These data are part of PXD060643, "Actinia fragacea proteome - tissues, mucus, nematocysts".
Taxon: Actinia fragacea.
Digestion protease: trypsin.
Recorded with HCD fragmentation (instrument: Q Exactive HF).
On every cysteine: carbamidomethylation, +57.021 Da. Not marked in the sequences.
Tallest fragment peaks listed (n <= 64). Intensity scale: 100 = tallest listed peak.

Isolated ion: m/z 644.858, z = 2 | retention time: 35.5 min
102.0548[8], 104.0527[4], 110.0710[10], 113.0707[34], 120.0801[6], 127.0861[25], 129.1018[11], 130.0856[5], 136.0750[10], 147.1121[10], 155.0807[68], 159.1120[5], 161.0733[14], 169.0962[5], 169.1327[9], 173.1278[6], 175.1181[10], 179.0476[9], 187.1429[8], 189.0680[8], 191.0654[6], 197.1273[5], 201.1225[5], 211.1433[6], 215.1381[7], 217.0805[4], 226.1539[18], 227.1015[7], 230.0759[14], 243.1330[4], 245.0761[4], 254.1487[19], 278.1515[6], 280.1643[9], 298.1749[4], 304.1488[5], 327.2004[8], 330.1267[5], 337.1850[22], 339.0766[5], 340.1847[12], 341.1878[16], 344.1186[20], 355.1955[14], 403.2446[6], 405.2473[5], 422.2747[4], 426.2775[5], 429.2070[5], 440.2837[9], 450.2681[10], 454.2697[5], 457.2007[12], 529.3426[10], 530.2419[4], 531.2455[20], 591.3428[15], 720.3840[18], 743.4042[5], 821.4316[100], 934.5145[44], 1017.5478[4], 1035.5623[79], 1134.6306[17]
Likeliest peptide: GPVTITETTITR
How sure: very strong
Modifications: none
Formula: C55H97N15O20
Theoretical neutral mass: 1287.7034 Da
Explained intensity: 61%
Bonds covered: 7 of 11
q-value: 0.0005
Precursor neutral mass: 1287.701 Da
Order taken from the database: G1-P2, T8-T11
Fragment matches:
imm. E 102.0548
a2 127.0861
b2 155.0807
PV-CO internal 169.1327
VT-CO internal 173.1278
y1 175.1181
TI-CO internal 187.1429
PV internal 197.1273
VT internal 201.1225
TI internal 215.1381
a3 226.1539
b3 254.1487
PVT-H2O internal 280.1643
PVT internal 298.1749
a4 327.2004
b4-H2O 337.1850
b4 355.1955
b5-H2O 450.2681
y5 591.3428
y6 720.3840
y7 821.4316
y8 934.5145
y9-H2O 1017.5478
y9 1035.5623
y10 1134.6306